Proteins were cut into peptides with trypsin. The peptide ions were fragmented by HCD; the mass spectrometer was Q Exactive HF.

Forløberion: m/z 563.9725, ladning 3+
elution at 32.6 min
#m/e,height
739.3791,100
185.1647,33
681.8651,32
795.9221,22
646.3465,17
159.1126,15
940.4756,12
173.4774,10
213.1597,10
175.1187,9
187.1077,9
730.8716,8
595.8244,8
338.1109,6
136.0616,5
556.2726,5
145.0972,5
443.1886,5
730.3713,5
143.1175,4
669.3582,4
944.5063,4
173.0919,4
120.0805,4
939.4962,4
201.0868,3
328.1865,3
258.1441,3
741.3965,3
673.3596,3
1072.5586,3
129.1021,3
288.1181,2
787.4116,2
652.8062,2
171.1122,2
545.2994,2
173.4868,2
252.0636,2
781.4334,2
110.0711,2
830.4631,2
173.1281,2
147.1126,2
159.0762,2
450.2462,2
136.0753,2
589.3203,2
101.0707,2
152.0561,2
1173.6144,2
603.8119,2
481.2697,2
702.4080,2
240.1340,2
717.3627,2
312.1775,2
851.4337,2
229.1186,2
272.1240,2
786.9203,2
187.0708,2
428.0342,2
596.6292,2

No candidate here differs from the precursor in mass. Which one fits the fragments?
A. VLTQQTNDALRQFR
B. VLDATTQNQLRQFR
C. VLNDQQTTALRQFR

B, sequence VLDATTQNQLRQFR. Matches among the b and y ions: 5 for A, 11 for B and 5 for C.

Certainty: very high
Fragment annotation:
| m/z | ion |
|---|---|
| 739.38 | y12++ |
| 185.16 | a2 |
| 681.87 | y11++ |
| 795.92 | y13++ |
| 646.35 | y10++ |
| 213.16 | b2 |
| 175.12 | y1 |
| 730.87 | y12-NH3++ |
| 595.82 | y9++ |
| 145.10 | AT-CO internal |
| 730.37 | y12-H2O++ |
| 944.51 | y7-NH3 |
| 173.09 | AT internal |
| 120.08 | imm. F |
| 328.19 | b3 |
| 1072.56 | y8-NH3 |
| 288.12 | DAT internal |
| 787.41 | y13-NH3++ |
| 545.30 | y8++ |
| 830.46 | y6-NH3 |
| 159.08 | DA-CO internal |
| 450.25 | y3 |
| 589.32 | y4-NH3 |
| 101.07 | imm. Q |
| 1173.61 | y9-NH3 |
| 481.27 | y7++ |
| 702.41 | y5-NH3 |
| 229.12 | LD internal |
| 786.92 | y13-H2O++ |
| 187.07 | DA internal |